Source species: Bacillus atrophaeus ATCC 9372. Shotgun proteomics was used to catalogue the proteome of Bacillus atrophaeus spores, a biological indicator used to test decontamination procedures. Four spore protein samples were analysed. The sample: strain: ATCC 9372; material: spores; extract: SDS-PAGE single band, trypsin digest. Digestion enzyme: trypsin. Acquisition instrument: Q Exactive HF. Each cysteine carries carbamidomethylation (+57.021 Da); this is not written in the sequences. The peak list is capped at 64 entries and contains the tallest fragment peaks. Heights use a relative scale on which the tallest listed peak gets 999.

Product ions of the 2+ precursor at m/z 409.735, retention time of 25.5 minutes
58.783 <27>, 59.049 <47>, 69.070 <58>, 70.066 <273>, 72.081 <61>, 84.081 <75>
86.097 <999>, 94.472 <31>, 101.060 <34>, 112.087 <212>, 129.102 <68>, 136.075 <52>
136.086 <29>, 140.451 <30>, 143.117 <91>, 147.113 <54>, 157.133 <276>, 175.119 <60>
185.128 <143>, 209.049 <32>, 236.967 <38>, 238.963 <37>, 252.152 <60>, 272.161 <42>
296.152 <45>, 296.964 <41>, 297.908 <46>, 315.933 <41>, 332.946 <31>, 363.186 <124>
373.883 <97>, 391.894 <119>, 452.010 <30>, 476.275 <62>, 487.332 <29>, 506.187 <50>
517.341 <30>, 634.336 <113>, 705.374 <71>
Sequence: IASAISEK (confident)
Calculated monoisotopic mass: 817.4545 Da; Cleavages seen: 6 of 7; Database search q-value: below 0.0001; From protein: Phenylalanine--tRNA ligase alpha subunit (pheS, A0ABN3ZGE0); Neutral mass: 817.455 Da; Residues whose order the peaks leave open: S6-E7
Fragment matches: 86.097 Imm-L/I | 157.133 a2+ | 185.128 b2+ | 363.186 y3+ | 634.336 y6+ | 84.081 Imm-K-NH3 | 705.374 y7+ | 129.102 y1-H2O+ | 476.275 y4+ | 147.113 y1+ | 272.161 b3+